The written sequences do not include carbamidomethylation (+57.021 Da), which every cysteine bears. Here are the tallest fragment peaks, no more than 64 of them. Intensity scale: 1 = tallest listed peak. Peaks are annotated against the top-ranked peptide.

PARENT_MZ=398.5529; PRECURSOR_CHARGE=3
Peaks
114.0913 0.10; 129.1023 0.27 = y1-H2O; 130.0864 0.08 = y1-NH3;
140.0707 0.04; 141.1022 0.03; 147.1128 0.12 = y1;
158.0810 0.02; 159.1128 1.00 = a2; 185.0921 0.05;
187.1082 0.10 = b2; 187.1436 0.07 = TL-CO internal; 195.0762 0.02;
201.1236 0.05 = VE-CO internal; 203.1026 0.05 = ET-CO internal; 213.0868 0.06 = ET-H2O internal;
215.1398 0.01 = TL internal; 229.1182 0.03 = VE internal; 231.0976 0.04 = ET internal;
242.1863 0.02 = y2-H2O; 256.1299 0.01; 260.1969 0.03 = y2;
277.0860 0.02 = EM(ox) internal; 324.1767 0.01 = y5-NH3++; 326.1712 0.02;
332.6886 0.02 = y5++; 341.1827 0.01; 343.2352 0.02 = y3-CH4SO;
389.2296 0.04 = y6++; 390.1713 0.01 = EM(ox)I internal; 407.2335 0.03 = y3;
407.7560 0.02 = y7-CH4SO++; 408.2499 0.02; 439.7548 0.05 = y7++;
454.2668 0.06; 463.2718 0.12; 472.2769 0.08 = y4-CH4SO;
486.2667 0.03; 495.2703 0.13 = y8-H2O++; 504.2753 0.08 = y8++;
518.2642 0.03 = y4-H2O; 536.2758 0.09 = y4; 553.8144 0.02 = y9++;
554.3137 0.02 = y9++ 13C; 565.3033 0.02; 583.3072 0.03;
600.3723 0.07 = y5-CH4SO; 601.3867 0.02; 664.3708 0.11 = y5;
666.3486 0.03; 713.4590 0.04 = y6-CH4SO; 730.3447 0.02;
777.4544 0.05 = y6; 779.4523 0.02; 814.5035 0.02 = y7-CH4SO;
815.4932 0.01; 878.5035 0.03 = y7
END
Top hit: SVETLKEM(ox)IK (prob. 99%)
Formula: C51H92N12O18S; Monoisotopic mass: 1192.6373 Da; Intensity explained: 81%; Backbone bonds with an ion: 9 of 9; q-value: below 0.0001; Protein: Pyruvate kinase PKM (PKM, P14618); Position in protein: 57-66; Measured neutral mass: 1192.637 Da

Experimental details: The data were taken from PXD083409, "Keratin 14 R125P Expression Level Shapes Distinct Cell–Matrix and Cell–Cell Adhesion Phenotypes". Species of origin: Homo sapiens. The study asks how the expression level of the dominant keratin 14 R125P mutation, which causes epidermolysis bullosa simplex, reshapes the adhesome and matrisome. Integrin adhesion complexes were isolated from isogenic human keratinocyte lines expressing defined ratios of wild-type and mutant K14 and quantified by label-free spectral-count proteomics. Sample details: material: integrin adhesion complexes from keratinocytes; time: 72 h culture; extract: DTBP-crosslinked integrin adhesion complex isolation, in-gel trypsin digestion. The digest was prepared with trypsin. Note that the instrument was Q Exactive HF.